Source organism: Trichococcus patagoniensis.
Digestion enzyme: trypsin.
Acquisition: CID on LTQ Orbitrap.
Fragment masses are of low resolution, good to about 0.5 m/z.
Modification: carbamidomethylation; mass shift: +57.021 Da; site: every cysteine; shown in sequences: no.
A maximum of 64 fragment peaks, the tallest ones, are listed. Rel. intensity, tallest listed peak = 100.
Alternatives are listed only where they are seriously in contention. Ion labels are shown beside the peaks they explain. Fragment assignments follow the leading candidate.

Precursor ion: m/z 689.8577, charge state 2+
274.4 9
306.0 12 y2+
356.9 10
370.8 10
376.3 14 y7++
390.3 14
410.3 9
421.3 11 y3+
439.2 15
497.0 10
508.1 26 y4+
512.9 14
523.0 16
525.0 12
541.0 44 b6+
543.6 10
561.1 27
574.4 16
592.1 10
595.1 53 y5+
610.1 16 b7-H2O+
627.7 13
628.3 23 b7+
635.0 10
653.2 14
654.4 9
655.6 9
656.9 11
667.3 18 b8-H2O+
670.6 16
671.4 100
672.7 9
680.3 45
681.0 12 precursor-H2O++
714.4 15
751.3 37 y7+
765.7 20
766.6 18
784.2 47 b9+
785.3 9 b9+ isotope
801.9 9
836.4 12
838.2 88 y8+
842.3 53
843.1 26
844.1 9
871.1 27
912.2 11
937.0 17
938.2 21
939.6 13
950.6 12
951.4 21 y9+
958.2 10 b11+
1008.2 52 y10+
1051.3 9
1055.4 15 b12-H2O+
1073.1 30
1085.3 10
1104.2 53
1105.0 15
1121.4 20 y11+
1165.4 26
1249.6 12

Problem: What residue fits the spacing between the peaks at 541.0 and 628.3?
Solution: The separation is 87.3, consistent with serine (S) at residue mass 87.0.

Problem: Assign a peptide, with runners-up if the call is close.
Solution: SGLLGLSGVSSDMR
Confidence in the match: 0.99

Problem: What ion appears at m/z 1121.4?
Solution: m/z 1121.4 is labelled y11+, which refers to the last 11 residues (LGLSGVSSDMR), charge 1+.

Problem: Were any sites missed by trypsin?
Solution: No.